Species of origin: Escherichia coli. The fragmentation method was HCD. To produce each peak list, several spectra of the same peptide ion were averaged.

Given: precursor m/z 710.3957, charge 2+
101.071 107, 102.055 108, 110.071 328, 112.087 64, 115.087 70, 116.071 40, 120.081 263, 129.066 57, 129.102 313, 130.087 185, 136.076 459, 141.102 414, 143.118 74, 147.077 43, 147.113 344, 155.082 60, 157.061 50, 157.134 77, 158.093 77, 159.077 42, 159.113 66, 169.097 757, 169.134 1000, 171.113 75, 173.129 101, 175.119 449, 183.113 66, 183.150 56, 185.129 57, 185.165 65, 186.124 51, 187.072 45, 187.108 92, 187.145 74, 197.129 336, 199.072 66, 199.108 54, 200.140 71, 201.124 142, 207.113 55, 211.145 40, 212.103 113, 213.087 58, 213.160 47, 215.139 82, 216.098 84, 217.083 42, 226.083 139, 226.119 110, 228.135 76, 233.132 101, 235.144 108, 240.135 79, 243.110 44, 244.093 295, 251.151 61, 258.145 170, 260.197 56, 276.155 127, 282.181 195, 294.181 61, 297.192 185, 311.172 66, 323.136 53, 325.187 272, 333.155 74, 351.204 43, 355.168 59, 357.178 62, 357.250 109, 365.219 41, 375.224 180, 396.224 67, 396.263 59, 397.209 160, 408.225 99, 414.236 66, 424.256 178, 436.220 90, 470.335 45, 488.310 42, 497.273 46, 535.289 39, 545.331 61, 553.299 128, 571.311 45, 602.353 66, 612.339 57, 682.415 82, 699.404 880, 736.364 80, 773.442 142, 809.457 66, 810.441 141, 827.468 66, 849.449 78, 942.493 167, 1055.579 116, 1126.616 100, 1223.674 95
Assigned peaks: 147.113 is y1, 276.155 is y2, 375.224 is y3, 488.310 is y4, 545.331 is y5, 602.353 is y6, 699.404 is y7, 827.468 is y8, 414.236 is y8++, 942.493 is y9, 1055.579 is y10, 1126.616 is y11, 1223.674 is y12, 612.339 is y12++, 197.129 is b2, 294.181 is b3, 365.219 is b4, 129.102 is y1-H2O, 130.087 is y1-NH3, 258.145 is y2-H2O, 809.457 is y8-H2O, 810.441 is y8-NH3, 169.134 is a2, 212.103 is internal PGG, 228.135 is internal GGI, 282.181 is internal PAL, 325.187 is internal PGGI, 357.178 is internal LN(+0.98)Q, 397.209 is internal PALN(+0.98), 424.256 is internal PGGIV, 553.299 is internal PGGIVE, 101.071 is immonium Q, 102.055 is immonium E
Matches:
1. PVPALN(+0.98)QPGGIVEK | 99%
Molecular formula: C64H106N16O20
Calculated monoisotopic mass: 1418.7769 Da
Intensity explained: 46%
Organism: Escherichia coli